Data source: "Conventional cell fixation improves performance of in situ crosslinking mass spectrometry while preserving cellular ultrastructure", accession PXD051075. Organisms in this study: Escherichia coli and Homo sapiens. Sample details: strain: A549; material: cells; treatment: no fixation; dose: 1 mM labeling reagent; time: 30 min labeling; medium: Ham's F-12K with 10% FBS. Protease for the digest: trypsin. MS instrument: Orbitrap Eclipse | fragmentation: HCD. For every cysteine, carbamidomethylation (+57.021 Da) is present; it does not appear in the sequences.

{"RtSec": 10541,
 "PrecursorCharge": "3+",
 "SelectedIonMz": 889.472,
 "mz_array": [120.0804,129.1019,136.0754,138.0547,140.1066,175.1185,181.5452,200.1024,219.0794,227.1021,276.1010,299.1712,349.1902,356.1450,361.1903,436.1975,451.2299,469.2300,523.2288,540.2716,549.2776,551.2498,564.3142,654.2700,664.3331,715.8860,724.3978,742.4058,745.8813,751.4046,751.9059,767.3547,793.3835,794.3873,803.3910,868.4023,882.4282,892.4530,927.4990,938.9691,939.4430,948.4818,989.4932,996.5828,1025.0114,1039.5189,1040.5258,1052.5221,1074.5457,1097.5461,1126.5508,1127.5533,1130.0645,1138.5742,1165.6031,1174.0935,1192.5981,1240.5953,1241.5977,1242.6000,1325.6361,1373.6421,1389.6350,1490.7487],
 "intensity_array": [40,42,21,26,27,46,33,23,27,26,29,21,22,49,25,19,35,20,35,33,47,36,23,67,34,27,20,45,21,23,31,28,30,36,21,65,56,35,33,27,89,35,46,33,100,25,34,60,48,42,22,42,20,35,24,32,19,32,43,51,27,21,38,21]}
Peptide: KLAK[Propionyl]TQGNVFATDAILATLMSCTR
Certainty: 25%
Other possibilities: nothing close
Observed mass: 2665.394 Da
Fragment ions: 939.44 y8 | 654.27 y5 | 868.40 y7 | 1052.52 y9 | 175.12 y1 | 742.41 b14-H2O++ | 120.08 imm. F | 523.23 y4 | 996.58 b9 | 751.91 b14++ isotope | 767.35 y6 | 715.89 b13++ | 361.19 internal NVF | 1165.60 y10 | 751.40 b14++ | 436.20 y3